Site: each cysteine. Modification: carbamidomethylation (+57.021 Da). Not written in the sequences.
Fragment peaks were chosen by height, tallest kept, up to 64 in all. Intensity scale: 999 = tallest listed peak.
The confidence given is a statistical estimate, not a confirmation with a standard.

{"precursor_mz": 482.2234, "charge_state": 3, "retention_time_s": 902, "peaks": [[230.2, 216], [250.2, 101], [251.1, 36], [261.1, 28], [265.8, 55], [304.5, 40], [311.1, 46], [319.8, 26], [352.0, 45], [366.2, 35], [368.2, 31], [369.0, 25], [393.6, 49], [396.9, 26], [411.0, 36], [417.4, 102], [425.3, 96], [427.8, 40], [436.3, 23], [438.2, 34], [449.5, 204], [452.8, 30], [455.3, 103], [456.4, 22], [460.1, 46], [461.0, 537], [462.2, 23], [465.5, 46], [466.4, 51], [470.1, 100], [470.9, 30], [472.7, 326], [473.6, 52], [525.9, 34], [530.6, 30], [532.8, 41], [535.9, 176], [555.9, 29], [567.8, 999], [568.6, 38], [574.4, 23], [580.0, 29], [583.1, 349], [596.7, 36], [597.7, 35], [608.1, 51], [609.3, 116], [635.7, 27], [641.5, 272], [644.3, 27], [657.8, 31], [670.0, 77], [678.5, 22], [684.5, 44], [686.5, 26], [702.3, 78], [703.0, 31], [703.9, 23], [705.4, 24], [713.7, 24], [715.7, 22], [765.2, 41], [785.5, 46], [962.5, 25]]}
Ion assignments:
417.4	y3 +NKR
702.3	y6 +GDI
425.3	y7 2+ +M[Oxidation]
962.5	y8 +I
567.8	y10 2+ +GD
641.5	y11 2+ +M[Oxidation]
311.1	b2 +YM[Oxidation]
368.2	b3 +G
472.7	y8-H2O 2+
449.5	b8-H2O 2+
Ranked matches: {"YM[Oxidation]GDIM[Oxidation]GDINKR": 0.99}
Modifications: oxidation on M2 and oxidation on M6
Monoisotopic mass: 1443.6486 Da
Precursor error: -0.2 ppm
Matched intensity: 40%
Backbone bonds with an ion: 7 of 11
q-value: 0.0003
Protein: Elongation factor G (fusA_1, A0A136WF04)
Taxon: Anaerotignum neopropionicum
Neutral mass: 1443.648 Da

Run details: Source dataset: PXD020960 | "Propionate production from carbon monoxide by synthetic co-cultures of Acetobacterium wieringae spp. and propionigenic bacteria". Organisms in this study: Acetobacterium wieringae and Anaerotignum neopropionicum DSM 3847. The sample: strain: Acetobacterium wieringae strain JM + Anaerotignum neopropionicum DSM 3847; material: cell pellet; treatment: carbon monoxide with 20 mM acetate; medium: basal medium with 1 mM formate, 0.1 g/L yeast extract, 20 mM acetate, CO/N2/CO2 (50:30:20) headspace; time: day 4; extract: SDS lysate, in-gel trypsin digest; fraction: gel slice 1. Peptides were produced with trypsin as the protease. Instrument: LTQ Orbitrap (fragmentation by CID). Fragment m/z values are accurate only to about 0.5.